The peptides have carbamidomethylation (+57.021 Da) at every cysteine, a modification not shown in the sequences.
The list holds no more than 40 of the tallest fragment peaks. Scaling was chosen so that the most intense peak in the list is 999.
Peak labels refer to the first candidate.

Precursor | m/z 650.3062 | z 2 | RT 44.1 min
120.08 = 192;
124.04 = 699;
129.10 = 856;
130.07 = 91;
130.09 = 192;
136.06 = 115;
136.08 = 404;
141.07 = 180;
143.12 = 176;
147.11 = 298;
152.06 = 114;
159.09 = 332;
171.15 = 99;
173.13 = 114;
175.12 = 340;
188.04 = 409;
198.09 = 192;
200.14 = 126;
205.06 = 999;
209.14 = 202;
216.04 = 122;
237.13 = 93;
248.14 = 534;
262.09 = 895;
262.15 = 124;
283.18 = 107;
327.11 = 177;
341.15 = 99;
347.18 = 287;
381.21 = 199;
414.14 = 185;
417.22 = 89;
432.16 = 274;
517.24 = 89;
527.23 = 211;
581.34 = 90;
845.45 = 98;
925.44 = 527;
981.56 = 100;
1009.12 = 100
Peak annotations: 147.11 [y_1] | 381.21 [y_3] | 581.34 [y_5] | 925.44 [y_8] | 205.06 [b_2] | 262.09 [b_3] | 129.10 [y_1-H2O] | 130.09 [y_1-NH3] | 200.14 [y_2-H2O] | 141.07 [b_2-CH4SO] | 198.09 [b_3-CH4SO] | 432.16 [int(PSCS)] | 136.08 [imm Y]
First choice: GM(ox)GIPSCSIYAK (confident)
Modifications: oxidation on M2 | Theoretical neutral mass: 1298.5999 Da | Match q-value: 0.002 | From protein: Purine nucleoside phosphorylase DeoD-type (deoD, B4EWA1) | Protein positions: 64-75 | Specificity: one end was not made by the enzyme

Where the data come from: The study covers Candida albicans and Proteus mirabilis HI4320. Conditions of this sample: strain: HI4320; medium: KBM cell culture medium; treatment: none (unconditioned medium); time: 5 h. Proteins were cut into peptides with trypsin. Recorded on Q Exactive HF.